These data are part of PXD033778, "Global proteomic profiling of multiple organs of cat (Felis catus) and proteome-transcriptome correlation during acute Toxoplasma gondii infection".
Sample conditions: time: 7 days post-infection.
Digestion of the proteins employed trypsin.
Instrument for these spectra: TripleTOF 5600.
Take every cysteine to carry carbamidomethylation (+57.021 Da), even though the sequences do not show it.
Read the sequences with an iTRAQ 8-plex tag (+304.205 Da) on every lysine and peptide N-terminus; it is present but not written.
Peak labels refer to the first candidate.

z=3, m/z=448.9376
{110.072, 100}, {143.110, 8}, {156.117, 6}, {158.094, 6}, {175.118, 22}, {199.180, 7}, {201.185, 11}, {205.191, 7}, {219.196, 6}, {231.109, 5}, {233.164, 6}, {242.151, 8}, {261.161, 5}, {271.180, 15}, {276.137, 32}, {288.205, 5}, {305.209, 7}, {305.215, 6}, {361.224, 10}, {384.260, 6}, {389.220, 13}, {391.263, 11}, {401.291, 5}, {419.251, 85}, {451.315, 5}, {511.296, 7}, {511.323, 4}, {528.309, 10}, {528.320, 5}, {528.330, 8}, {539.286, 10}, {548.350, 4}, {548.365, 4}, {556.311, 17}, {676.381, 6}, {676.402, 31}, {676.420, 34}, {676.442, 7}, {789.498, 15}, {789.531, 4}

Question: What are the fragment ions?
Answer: 175.118: y1 +R, 288.205: y2 +I, 401.291: y3 +L, 548.350: y4 +F, 676.420: y6 +GA, 789.498: y7 +L, 419.251: b1 +N, 556.311: b2 +H, 158.094: y1-17, 271.180: y2-17, 384.260: y3-17, 539.286: b2-17, 391.263: a1, 528.320: a2, 233.164: int. FL-28, 242.151: int. LGA, 261.161: int. FL, 389.220: int. LGAF, 110.072: immonium H, 305.215: cleaved tag

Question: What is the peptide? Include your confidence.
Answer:
1) NHLGAFLIR | near certain